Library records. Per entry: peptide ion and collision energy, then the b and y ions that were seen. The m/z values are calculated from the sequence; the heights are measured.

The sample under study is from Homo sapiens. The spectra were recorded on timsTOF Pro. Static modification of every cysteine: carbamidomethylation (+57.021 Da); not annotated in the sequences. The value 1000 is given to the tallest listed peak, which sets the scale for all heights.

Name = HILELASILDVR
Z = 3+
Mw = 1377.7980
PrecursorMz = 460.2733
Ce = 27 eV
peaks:
251.150 (641) b2
274.187 (495) y2
364.234 (689) b3
493.277 (553) b4
502.298 (777) y4
606.361 (602) b5
702.414 (1000) y6
764.430 (631) b7
886.536 (272) y8

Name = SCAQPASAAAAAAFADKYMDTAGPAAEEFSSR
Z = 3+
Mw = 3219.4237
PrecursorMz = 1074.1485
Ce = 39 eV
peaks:
248.070 (479) b2
319.107 (543) b3
447.166 (1000) b4
496.251 (521) y4
525.746 (557) y10++
544.218 (764) b5
615.255 (464) b6
625.294 (428) y5
734.822 (457) y14++
754.337 (336) y6
773.325 (564) b8
825.374 (393) y7
844.362 (443) b9
915.399 (343) b10
973.433 (586) y18++
986.436 (300) b11
993.464 (479) y9
1050.462 (421) b21++
1050.485 (443) y10
1114.491 (529) b23++
1121.522 (64) y11
1222.570 (357) y12
1224.560 (293) y24++
1337.597 (350) y13
1387.640 (286) y28++

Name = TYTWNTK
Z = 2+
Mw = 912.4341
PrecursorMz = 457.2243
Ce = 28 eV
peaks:
248.160 (354) y2
362.203 (1000) y3
366.166 (86) b3
548.283 (206) y4
649.330 (756) y5
666.288 (230) b5
812.394 (507) y6

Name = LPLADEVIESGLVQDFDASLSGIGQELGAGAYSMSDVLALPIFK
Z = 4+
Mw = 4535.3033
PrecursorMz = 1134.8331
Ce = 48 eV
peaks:
395.265 (364) b4
504.318 (1000) y4
617.402 (403) y5
738.403 (186) b7
851.487 (70) b8
1336.736 (78) b13